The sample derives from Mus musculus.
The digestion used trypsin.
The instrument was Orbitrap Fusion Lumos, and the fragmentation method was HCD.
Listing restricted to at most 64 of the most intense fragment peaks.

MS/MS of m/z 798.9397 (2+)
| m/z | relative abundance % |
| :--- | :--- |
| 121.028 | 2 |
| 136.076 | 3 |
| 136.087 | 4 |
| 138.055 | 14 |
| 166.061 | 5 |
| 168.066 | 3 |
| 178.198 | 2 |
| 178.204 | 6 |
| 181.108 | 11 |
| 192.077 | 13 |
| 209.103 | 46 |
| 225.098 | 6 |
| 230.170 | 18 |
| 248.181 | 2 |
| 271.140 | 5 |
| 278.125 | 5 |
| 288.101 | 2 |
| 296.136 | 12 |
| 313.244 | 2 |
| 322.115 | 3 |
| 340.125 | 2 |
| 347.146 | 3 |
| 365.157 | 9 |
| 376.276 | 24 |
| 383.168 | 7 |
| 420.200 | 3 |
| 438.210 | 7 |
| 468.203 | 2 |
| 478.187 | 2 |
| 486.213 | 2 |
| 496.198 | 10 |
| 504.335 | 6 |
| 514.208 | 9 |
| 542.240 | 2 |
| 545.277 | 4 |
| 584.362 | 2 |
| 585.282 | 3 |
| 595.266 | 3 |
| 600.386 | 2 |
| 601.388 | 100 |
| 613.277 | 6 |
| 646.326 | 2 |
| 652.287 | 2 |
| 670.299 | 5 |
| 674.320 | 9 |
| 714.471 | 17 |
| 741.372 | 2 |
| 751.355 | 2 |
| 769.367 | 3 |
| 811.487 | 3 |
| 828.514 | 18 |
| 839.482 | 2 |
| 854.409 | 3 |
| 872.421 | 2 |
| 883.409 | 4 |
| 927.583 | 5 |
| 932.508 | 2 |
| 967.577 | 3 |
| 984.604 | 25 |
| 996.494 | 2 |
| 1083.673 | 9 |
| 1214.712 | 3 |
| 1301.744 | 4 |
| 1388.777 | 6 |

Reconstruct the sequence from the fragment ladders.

Neutral mass 1595.865 Da (precursor m/z 798.9397, 2+).

Reading the y ions from the C-terminus, with water plus a proton (19.018) as the start:
y1 376.276: +357.258 = K(+229.16)
y2 504.335: +128.059 = Q
y3 601.388: +97.053 = P
y4 714.471: +113.083 = L/I
y5 828.514: +114.043 = N
y6 927.583: +99.069 = V
y7 984.604: +57.021 = G
y8 1083.673: +99.069 = V
y9 1214.712: +131.039 = M
y10 1301.744: +87.032 = S
y11 1388.777: +87.033 = S
Intact peptide (MH+) less the final y ion: 208.10 = maybe A + H; order not shown

b-ion ladder, read starting at the N-terminus, from a single proton (1.007):
b2 209.103: +208.096 = maybe A + H; order not shown
b3 296.136: +87.033 = S
b4 383.168: +87.032 = S
b5 514.208: +131.040 = M
b6 613.277: +99.069 = V
b7 670.299: +57.022 = G
b8 769.367: +99.068 = V
b9 883.409: +114.042 = N
b10 996.494: +113.085 = L/I
(MH+ - H2O) less the final b ion: 582.37 = an open gap

Putting the steps together: (208.096 Da)SSMVGVNLPQK[+229.1629]. This is not a full sequence. Mass does not tell L from I, so L stands for either.

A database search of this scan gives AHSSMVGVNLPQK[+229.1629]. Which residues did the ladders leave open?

- AH: calculated 208.096, observed 208.096
The peptide's calculated mass is 1595.866 Da.

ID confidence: firm, 99%
Fragment ions: a2 181.108; b2 209.103; HS internal 225.098; tag ion 230.170; GVN internal 271.140; b3-H2O 278.125; b3 296.136; b4-H2O 365.157; y1 376.276; b4 383.168; a5 486.213; b5-H2O 496.198; y2 504.335; b5 514.208; y3-NH3 584.362; a6 585.282; b6-H2O 595.266; y3 601.388; b6 613.277; b7-H2O 652.287; b7 670.299; y4 714.471; a8 741.372; b8-H2O 751.355; b8 769.367; y5-NH3 811.487; y5 828.514; b9 883.409; y6 927.583; y7-NH3 967.577; y7 984.604; b10 996.494; y8 1083.673; y9 1214.712; y10 1301.744; y11 1388.777